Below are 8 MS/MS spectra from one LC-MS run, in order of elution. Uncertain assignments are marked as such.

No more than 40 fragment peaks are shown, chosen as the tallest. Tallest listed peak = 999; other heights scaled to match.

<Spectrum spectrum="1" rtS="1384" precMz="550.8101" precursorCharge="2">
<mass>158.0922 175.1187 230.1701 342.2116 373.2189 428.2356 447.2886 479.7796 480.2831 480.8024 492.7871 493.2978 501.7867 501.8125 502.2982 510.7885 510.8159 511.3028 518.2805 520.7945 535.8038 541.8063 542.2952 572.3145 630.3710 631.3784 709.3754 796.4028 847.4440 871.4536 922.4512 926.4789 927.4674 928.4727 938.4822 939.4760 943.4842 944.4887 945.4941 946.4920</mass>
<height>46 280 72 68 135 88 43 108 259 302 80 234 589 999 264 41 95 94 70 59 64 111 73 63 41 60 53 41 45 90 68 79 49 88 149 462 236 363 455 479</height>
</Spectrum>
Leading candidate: [TMTpro]-SHSLS[Dehydrated]GAR (20%); or [TMTpro]-SHS[Dehydrated]LSGAR (15%)
Measured neutral mass: 1099.606 Da
Labelled peaks for the first candidate: y1 = 175.1187, p-H2O++ = 541.8063, b2-H2O = 511.3028, b6++ = 428.2356, p-NH3++ = 542.2952, y6 = 572.3145, y7 = 709.3754, y1-NH3 = 158.0922

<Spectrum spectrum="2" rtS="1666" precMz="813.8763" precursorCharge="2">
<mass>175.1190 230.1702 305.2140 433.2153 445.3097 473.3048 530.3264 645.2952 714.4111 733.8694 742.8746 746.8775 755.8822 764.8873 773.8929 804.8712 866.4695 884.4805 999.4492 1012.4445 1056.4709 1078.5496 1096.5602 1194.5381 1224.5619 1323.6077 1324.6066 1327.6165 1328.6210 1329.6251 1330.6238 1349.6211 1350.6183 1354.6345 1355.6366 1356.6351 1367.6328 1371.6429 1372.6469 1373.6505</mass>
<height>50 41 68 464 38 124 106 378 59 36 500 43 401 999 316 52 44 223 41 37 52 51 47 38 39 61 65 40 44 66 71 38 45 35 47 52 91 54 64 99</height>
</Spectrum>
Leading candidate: [TMTpro]-PAGPSTS[Phospho]PDGNSR (95%)
Precursor error: +0.6 ppm
Measured neutral mass: 1625.738 Da
Residues the ladder does not order: P1-A2, P4-S5, T6-S7, P8-D9, G10-S12
Labelled peaks: p-H3PO4++ = 764.8873, y4 = 433.2153, y6 = 645.2952, b7-H3PO4 = 884.4805, b2 = 473.3048, b3 = 530.3264, tag ion = 305.2140, b5 = 714.4111, y11-H3PO4 = 1056.4709, p-H2O++ = 804.8712, y1 = 175.1190, b9-H3PO4 = 1096.5602, y10-H3PO4 = 999.4492, a2 = 445.3097, b9 = 1194.5381

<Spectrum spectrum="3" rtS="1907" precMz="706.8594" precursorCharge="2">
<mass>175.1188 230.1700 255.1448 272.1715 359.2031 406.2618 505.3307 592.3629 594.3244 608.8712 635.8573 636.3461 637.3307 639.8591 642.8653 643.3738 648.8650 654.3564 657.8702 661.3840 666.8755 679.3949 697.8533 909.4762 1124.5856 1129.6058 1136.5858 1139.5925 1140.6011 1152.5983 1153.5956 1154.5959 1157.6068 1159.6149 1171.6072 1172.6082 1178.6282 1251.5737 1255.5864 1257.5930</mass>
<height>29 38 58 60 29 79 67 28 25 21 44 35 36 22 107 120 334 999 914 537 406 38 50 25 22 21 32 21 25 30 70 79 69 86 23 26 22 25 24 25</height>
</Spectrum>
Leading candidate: [TMTpro]-TVSS[Phospho]PPTSPR (99%)
Precursor error: +0.7 ppm
Measured neutral mass: 1411.704 Da
Residues the ladder does not order: P5-T7
Labelled peaks: y6 = 654.3564, p-H3PO4++ = 657.8702, b4-H3PO4 = 661.3840, b1 = 406.2618, b2 = 505.3307, y2 = 272.1715, y2-NH3 = 255.1448, p-H2O++ = 697.8533, y6-NH3 = 637.3307, y6-H2O = 636.3461, y3 = 359.2031, y1 = 175.1188, b3 = 592.3629, y9-H3PO4 = 909.4762

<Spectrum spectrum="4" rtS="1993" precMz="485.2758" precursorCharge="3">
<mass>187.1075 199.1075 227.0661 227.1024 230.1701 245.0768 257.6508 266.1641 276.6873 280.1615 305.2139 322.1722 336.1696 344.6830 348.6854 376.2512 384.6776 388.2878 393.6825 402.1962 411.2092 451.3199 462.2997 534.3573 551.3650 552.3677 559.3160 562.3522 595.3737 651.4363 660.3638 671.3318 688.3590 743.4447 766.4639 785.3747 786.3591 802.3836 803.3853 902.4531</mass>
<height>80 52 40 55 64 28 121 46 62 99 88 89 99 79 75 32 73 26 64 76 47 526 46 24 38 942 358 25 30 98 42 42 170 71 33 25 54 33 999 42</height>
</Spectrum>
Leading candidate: [TMTpro]-AS[Dehydrated]NEDVTK[TMTpro] (85%)
Precursor error: -0.9 ppm
Measured neutral mass: 1452.806 Da
Residues the ladder does not order: S2-N3
Labelled peaks: b5 = 803.3853, y2 = 552.3677, y1 = 451.3199, b3 = 559.3160, b4 = 688.3590, y3 = 651.4363, tag ion = 305.2139, y2++ = 276.6873, b5-NH3 = 786.3591, b4-NH3 = 671.3318, a4 = 660.3638, b6 = 902.4531, int ED-H2O = 227.0661, y4 = 766.4639, b1 = 376.2512, int ED = 245.0768, b5-H2O = 785.3747, y2-H2O = 534.3573

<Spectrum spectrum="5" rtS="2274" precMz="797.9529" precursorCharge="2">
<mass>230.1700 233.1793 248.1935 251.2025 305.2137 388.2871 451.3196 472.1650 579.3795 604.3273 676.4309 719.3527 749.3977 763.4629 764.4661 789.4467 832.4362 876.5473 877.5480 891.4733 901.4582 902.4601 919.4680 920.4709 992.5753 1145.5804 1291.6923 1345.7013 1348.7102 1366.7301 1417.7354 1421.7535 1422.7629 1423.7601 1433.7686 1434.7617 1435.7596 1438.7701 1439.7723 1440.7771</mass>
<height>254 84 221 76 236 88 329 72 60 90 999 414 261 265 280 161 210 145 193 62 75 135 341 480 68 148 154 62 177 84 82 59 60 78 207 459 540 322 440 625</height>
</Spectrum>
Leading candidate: [TMTpro]-S[Dehydrated]TEDLSPQK[TMTpro] (60%); or [TMTpro]-ST[Dehydrated]EDLSPQK[TMTpro] (25%)
Measured neutral mass: 1593.891 Da
Labelled peaks for the first candidate: y3 = 676.4309, b4 = 719.3527, b6 = 919.4680, y1 = 451.3196, y4 = 763.4629, tag ion = 305.2137, b5 = 832.4362, y5 = 876.5473, b3 = 604.3273, b6-H2O = 901.4582, a6 = 891.4733, y2 = 579.3795

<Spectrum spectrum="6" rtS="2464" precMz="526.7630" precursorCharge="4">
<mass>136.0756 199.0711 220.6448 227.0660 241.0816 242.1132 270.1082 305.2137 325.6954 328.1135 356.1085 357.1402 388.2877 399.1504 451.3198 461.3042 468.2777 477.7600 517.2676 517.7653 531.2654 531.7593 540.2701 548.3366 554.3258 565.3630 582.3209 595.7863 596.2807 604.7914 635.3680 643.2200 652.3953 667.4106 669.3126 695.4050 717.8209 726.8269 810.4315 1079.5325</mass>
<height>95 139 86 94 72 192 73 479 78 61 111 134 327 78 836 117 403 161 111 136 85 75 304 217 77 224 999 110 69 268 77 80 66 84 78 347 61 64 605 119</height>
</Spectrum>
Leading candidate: [TMTpro]-YNLDAS[Dehydrated]EEEDSNK[TMTpro] (80%); or [TMTpro]-YNLDASE[Dehydrated]EEDSNK[TMTpro] (5%)
Measured neutral mass: 2103.023 Da
Labelled peaks for the first candidate: b2 = 582.3209, y1 = 451.3198, b4 = 810.4315, tag ion = 305.2137, b1 = 468.2777, b3 = 695.4050, y2 = 565.3630, y2-NH3 = 548.3366, int S[Dehydrated]E = 199.0711, b7 = 1079.5325, immonium Y = 136.0756, a3 = 667.4106, int AS[Dehydrated]EE = 399.1504, y3-NH3 = 635.3680, a2 = 554.3258, int AS[Dehydrated]E = 270.1082, y3 = 652.3953, int S[Dehydrated]EE = 328.1135

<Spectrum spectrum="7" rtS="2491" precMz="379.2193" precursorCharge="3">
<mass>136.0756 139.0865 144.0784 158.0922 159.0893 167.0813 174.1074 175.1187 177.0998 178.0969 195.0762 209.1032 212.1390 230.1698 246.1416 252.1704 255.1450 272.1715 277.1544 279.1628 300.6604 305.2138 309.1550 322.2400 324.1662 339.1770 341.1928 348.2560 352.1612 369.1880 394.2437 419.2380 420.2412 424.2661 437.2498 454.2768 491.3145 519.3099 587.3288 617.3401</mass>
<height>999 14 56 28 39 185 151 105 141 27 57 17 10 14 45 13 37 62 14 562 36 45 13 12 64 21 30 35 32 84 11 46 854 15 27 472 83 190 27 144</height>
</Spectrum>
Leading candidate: [TMTpro]-DVYLS[Dehydrated]PR (90%)
Precursor error: +0.2 ppm
Measured neutral mass: 1134.636 Da
Residues the ladder does not order: none
Labelled peaks: immonium Y = 136.0756, b1 = 420.2412, y4 = 454.2768, b2 = 519.3099, int S[Dehydrated]P = 167.0813, y5 = 617.3401, y1 = 175.1187, a2 = 491.3145, y3-NH3 = 324.1662, y2 = 272.1715, tag ion = 305.2138, y2-NH3 = 255.1450, y5-NH3++ = 300.6604, y3 = 341.1928, y1-NH3 = 158.0922, y4-NH3 = 437.2498, int YL = 277.1544, int S[Dehydrated]P-CO = 139.0865

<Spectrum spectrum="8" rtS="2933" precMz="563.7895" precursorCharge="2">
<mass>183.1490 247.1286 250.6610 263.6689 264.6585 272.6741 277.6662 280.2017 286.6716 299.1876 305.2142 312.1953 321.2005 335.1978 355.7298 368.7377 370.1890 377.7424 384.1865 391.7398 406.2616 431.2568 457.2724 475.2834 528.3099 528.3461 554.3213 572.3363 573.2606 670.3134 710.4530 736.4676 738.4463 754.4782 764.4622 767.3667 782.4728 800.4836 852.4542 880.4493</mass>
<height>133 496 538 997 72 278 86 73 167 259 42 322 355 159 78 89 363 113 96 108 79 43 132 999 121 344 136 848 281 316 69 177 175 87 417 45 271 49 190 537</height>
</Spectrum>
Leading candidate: [TMTpro]-TS[Phospho]PPLLD (99%)
Precursor error: +0.1 ppm
Measured neutral mass: 1125.564 Da
Residues the ladder does not order: L6-D7
Labelled peaks: b2-H3PO4 = 475.2834, b3-H3PO4 = 572.3363, b5 = 880.4493, y2 = 247.1286, b3 = 670.3134, b2 = 573.2606, b5-H3PO4 = 782.4728, a5 = 852.4542, y5 = 554.3213, b1 = 406.2616, b4 = 767.3667, tag ion = 305.2142

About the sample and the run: The sample was prepared from Homo sapiens. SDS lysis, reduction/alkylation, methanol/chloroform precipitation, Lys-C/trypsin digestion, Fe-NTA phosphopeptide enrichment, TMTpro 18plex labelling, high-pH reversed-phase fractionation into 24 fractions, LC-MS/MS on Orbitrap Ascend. Conditions of this sample: run type: fraction series; extract: Fe-NTA phosphopeptide enrichment; fraction: 21. Cleavage enzyme: trypsin. Setup: Orbitrap Ascend, HCD.